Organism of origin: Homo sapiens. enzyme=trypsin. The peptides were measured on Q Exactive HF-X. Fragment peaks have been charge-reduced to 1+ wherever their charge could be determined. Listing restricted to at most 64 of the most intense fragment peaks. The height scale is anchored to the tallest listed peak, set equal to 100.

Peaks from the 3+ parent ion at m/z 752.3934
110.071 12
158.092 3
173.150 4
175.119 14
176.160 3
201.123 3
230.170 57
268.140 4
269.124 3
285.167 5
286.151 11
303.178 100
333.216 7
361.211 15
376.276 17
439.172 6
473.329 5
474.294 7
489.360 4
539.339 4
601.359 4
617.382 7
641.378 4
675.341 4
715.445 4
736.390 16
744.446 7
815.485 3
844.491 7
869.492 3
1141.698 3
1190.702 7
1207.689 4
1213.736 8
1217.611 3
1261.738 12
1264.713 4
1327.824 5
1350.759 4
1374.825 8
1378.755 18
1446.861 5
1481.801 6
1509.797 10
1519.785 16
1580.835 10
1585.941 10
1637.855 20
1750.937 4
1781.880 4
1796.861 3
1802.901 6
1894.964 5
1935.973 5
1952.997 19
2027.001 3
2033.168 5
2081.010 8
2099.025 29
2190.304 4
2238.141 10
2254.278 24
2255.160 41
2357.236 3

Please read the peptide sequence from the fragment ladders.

Charge 3+ and m/z 752.3934 put the neutral mass of the precursor at 2254.158 Da.

From a start of water plus a proton (19.018), the y ions read from the C-terminal end:
y1 175.119: +156.101 = R
y2 303.178: +128.059 = Q
y 675.341: +372.163 = perhaps W + W
y 1519.785: +844.444 = a gap that this step does not resolve
y 1781.880: +262.095 = tentatively D + F, or M + M, order unknown
y 1894.964: +113.084 = L/I
Intact peptide (MH+) less the final y ion: 360.20 = M with the terminal +229.16

Take a proton (1.007) as the start and read the b series from the N-terminus:
b1 361.211: +360.204 = M with the terminal +229.16
b2 474.294: +113.083 = L/I
b4 736.390: +262.096 = tentatively D + F, or M + M, order unknown
b6 1207.689: +471.299 = tentatively K(+229.16) + N, order unknown
b7 1264.713: +57.024 = G
b8 1378.755: +114.042 = N
b9 1509.797: +131.042 = M
b10 1580.835: +71.038 = A
b11 1637.855: +57.020 = G
b12 1750.937: +113.082 = L/I
b14 1952.997: +202.060 = tentatively A + M, or D + S, order unknown
Last b ion to whole peptide (MH+, less water): 284.16 = tentatively Q + R, order unknown

That gives (+229.16)-ML{262.096}{471.299}GNMAGL{202.060}QR; these steps do not settle the rest. L = Leu or Ile.

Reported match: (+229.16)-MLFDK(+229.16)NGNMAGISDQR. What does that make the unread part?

FD accounts for the 262.096 gap (calc. 262.095).
K(+229.16)N accounts for the 471.299 gap (calc. 471.301).
SD accounts for the 202.060 gap (calc. 202.059).
Whole peptide: calculated 2254.160 Da, measured 2254.158.

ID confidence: near certain
Identified fragments:
ion	m/z
y1-NH3	158.092
y1	175.119
int(IS)	201.123
tag ion	230.170
y2-H2O	285.167
y2-NH3	286.151
y2	303.178
a1	333.216
b1	361.211
b2	474.294
y6	675.341
b4	736.390
b6	1207.689
b7	1264.713
a8	1350.759
b8	1378.755
a9	1481.801
b9	1509.797
y12	1519.785
b10	1580.835
b11	1637.855
b12	1750.937
y14	1781.880
y15	1894.964
b14-NH3	1935.973
b14	1952.997
prec	2255.160